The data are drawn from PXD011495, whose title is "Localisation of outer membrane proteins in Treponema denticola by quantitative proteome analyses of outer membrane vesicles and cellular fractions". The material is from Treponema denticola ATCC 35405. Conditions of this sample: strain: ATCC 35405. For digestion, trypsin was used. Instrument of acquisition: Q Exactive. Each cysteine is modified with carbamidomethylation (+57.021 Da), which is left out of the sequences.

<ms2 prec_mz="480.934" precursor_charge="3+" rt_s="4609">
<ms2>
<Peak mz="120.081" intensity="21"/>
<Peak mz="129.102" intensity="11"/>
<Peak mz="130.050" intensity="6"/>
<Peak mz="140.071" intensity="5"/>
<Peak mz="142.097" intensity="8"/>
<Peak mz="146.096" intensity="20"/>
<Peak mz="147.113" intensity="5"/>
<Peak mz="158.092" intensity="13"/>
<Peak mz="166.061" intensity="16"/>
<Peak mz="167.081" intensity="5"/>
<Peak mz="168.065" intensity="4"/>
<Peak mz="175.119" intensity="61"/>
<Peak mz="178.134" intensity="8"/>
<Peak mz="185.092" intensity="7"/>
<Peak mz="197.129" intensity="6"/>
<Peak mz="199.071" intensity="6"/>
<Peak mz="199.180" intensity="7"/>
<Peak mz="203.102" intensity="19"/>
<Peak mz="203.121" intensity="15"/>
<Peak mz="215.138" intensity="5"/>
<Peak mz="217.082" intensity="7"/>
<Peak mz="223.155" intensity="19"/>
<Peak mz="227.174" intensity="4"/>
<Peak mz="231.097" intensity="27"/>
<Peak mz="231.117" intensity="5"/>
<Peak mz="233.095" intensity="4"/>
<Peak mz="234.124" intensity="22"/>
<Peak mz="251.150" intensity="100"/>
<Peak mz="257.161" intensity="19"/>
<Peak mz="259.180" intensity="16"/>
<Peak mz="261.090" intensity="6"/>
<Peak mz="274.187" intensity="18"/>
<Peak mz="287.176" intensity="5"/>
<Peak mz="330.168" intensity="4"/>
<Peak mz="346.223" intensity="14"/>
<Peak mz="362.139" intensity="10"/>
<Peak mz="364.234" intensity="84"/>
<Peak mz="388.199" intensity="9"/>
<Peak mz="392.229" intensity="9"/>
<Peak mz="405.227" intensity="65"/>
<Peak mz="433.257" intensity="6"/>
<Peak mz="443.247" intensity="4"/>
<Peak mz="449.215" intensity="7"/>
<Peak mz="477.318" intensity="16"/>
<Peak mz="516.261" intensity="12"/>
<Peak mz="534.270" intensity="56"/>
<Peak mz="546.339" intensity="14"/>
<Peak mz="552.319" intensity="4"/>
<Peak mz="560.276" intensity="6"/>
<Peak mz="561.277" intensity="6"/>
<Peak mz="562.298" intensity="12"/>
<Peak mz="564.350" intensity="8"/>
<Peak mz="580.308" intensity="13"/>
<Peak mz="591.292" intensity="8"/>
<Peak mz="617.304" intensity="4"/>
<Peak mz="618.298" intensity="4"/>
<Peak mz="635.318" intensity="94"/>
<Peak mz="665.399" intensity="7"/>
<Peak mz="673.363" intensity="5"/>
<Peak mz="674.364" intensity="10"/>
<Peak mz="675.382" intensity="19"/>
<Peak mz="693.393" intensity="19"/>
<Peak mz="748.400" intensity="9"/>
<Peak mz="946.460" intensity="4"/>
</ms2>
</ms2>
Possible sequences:
- LHLLSEITEMVR (prob. 99%)
Mods: none
Monoisotopic mass: 1439.7806 Da
Share of listed intensity explained: 76%
Backbone bonds with an ion: 10 of 11
Protein: Glutamate--tRNA ligase (gltX, Q73R87)
Neutral mass: 1439.780 Da
Peaks accounted for: 251.150 is b2; 635.318 is y5; 364.234 is b3; 405.227 is y3; 175.119 is y1; 534.270 is y4; 231.097 is internal-TE; 203.102 is internal-TE-CO; 675.382 is b6-H2O; 223.155 is a2; 693.393 is b6; 257.161 is y2-NH3; 274.187 is y2; 477.318 is b4; 203.121 is internal-MV-CO; 346.223 is b3-H2O; 546.339 is b5-H2O; 158.092 is y1-NH3; 516.261 is y4-H2O; 362.139 is internal-TEM; 388.199 is y3-NH3; 748.400 is y6; 564.350 is b5; 665.399 is a6; 199.180 is internal-LL-CO; 217.082 is internal-SE; 197.129 is internal-IT-H2O; 261.090 is internal-EM; 199.071 is internal-SE-H2O; 231.117 is internal-MV; 215.138 is internal-IT; 233.095 is internal-EM-CO; 946.460 is y8-H2O; 227.174 is internal-LL; 617.304 is y5-H2O; 443.247 is internal-LLSE; 330.168 is internal-LSE